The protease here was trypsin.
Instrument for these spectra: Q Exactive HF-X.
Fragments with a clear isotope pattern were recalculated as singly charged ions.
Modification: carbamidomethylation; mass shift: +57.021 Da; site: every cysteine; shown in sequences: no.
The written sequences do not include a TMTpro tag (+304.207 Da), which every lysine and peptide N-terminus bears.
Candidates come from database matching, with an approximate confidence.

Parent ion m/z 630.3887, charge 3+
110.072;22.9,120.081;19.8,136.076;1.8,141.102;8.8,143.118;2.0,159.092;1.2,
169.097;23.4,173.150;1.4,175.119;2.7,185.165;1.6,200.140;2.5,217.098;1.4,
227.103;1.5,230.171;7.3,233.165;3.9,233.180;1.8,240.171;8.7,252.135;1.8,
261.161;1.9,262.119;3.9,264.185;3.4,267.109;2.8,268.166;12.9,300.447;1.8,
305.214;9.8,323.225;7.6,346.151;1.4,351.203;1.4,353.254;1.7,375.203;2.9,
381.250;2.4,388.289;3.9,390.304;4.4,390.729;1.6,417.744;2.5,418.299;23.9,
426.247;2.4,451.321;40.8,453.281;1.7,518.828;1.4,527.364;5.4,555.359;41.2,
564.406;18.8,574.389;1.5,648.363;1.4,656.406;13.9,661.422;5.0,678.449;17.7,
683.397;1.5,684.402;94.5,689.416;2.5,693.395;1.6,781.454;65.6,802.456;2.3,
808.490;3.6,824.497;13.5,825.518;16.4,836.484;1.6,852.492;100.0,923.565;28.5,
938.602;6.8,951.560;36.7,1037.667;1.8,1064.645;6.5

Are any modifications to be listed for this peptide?
No modifications to list.

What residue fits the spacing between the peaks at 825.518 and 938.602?
Observed difference: 113.084. Matching residue: leucine or isoleucine (L/I). Residue mass: 113.084.

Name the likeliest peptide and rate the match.
1. LHEPAVLFNLK 99%

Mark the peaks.
451.321,y1
564.406,y2
678.449,y3
825.518,y4
938.602,y5
1037.667,y6
418.299,b1
555.359,b2
684.402,b3
781.454,b4
852.492,b5
951.560,b6
1064.645,b7
661.422,y3-NH3
808.490,y4-NH3
417.744,b5-H2O 2+
390.304,a1
527.364,a2
656.406,a3
824.497,a5
923.565,a6
141.102,int PA-CO
169.097,int PA
227.103,int EP
233.165,int LF-CO
261.161,int LF
262.119,int FN
267.109,int HE
268.166,int PAV
375.203,int LFN
381.250,int PAVL
110.072,immonium H
120.081,immonium F
305.214,whole tag

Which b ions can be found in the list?
b1, b2, b3, b4, b5, b6 and b7.